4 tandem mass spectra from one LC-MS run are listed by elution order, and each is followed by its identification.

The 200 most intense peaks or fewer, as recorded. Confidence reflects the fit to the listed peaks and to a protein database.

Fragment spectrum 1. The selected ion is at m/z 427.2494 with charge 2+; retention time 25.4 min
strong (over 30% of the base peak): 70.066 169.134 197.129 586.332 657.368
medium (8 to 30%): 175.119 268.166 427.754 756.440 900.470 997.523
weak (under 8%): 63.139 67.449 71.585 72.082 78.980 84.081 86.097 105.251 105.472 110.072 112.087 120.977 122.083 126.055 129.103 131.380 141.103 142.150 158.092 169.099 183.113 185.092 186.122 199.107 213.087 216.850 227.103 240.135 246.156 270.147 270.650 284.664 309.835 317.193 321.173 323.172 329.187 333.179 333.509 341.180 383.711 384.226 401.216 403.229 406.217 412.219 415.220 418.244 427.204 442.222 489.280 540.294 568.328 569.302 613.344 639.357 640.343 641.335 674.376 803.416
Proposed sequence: PVAPATAAR
Confidence: 0.99
Molecular formula: C37H64N12O11
Precursor error: +2.9 ppm
Cleavages seen: 8 of 8
Peak labels: 70.066 Imm-P, 72.082 Imm-V, 112.087 Imm-R-NH3, 141.103 internal-AP-CO, 158.092 y1-NH3, 169.099 internal-AP, 169.134 a2, 175.119 y1, 197.129 b2, 240.135 internal-APA, 246.156 y2, 268.166 b3, 270.147 internal-PAT, 284.664 y6-H2O++, 317.193 y3, 329.187 y7++, 341.180 internal-APAT, 401.216 y4-NH3, 412.219 internal-PATAA, 418.244 y4, 489.280 y5, 569.302 y6-NH3, 586.332 y6, 639.357 y7-H2O, 640.343 y7-NH3, 657.368 y7, 756.440 y8

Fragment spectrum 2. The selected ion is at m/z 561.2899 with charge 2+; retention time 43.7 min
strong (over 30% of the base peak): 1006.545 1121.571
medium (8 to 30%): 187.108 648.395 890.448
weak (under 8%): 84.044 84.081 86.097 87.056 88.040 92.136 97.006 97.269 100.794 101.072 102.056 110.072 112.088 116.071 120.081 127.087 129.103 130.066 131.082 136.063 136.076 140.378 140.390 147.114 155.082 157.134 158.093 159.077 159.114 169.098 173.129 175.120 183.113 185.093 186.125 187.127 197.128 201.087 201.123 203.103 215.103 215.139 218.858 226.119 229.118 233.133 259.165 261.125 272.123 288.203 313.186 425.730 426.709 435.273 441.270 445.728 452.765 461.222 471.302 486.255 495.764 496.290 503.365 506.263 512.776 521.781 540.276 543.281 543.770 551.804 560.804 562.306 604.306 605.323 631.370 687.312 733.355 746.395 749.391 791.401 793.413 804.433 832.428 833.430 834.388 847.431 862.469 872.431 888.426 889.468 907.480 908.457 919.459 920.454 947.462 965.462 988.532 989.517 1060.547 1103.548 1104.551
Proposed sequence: DVGSDGRFLR
Confidence: 0.90
Molecular formula: C47H76N16O16
Precursor error: +2.4 ppm
Cleavages seen: 7 of 9
Peak labels: 86.097 Imm-L/I, 88.040 a1, 112.088 Imm-R-NH3, 120.081 Imm-F, 158.093 y1-NH3, 175.120 y1, 187.108 a2, 215.103 b2, 272.123 b3, 288.203 y2, 425.730 y7++, 435.273 y3, 445.728 y8-NH3++, 631.370 y5-NH3, 648.395 y5, 687.312 b7, 746.395 y6-NH3, 833.430 y7-NH3, 889.468 y8-H2O, 890.448 y8-NH3, 907.480 y8, 947.462 b9, 988.532 y9-H2O, 989.517 y9-NH3, 1006.545 y9, 1121.571 prec

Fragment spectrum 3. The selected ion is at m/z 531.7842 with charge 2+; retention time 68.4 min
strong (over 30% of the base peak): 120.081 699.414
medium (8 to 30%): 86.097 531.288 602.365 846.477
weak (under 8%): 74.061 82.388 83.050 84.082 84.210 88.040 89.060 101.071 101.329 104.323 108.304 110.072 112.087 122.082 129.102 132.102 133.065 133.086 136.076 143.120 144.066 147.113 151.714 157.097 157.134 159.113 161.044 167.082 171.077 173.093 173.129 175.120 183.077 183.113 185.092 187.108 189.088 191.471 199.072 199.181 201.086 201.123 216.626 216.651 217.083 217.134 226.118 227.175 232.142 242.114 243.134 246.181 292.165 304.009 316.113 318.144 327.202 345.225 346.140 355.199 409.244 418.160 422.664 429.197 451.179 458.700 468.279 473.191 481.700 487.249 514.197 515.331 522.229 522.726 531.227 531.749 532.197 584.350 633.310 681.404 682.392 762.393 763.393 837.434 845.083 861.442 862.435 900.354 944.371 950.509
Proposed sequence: DTFPSGIIGR
Confidence: 0.99
Molecular formula: C47H75N13O15
Precursor error: +3.1 ppm
Cleavages seen: 7 of 9
Peak labels: 74.061 Imm-T, 86.097 Imm-L/I, 88.040 a1, 112.087 Imm-R-NH3, 120.081 Imm-F, 157.097 internal-PS-CO, 167.082 internal-PS-H2O, 175.120 y1, 185.092 internal-PS, 189.088 a2, 199.072 b2-H2O, 199.181 internal-II-CO, 217.083 b2, 227.175 internal-II, 232.142 y2, 242.114 internal-PSG, 345.225 y3, 346.140 b3-H2O, 355.199 internal-PSGI, 468.279 internal-PSGII, 515.331 y5, 584.350 y6-H2O, 602.365 y6, 681.404 y7-H2O, 682.392 y7-NH3, 699.414 y7, 846.477 y8

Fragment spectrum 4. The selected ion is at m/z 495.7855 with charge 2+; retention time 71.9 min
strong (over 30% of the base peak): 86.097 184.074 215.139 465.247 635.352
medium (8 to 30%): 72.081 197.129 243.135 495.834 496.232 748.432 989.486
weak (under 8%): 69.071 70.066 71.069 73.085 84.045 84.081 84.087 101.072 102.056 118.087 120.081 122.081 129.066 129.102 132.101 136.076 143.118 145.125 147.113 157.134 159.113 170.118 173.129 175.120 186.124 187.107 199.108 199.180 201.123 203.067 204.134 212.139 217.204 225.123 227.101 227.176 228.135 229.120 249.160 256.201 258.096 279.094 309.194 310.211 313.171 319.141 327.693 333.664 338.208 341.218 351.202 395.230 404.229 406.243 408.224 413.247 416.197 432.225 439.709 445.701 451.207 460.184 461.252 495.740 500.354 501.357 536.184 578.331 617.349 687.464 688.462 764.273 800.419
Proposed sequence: EIIGIGGFGK
Confidence: 0.99
Molecular formula: C46H75N11O13
Precursor error: +1.9 ppm
Cleavages seen: 8 of 9
Peak labels: 84.045 Imm-E-H2O, 84.081 Imm-K-NH3, 86.097 Imm-L/I, 102.056 a1, 120.081 Imm-F, 129.102 y1-H2O, 147.113 y1, 186.124 y2-H2O, 187.107 y2-NH3, 199.180 internal-II-CO, 204.134 y2, 215.139 a2, 225.123 b2-H2O, 227.176 internal-II, 228.135 internal-GIG, 243.135 b2, 319.141 internal-GGFG, 338.208 b3-H2O, 341.218 internal-IGIG, 351.202 y3, 395.230 b4-H2O, 408.224 y4, 465.247 y5, 578.331 y6, 635.352 y7, 748.432 y8

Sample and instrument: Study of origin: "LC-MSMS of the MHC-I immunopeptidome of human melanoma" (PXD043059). The analysed material came from Homo sapiens. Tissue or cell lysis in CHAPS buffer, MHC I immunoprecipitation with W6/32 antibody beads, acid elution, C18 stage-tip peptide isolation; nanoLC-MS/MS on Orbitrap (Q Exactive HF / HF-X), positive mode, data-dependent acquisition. Sample details: extract: MHC class I immunoprecipitated peptides. No protease step here; the peptides were measured undigested.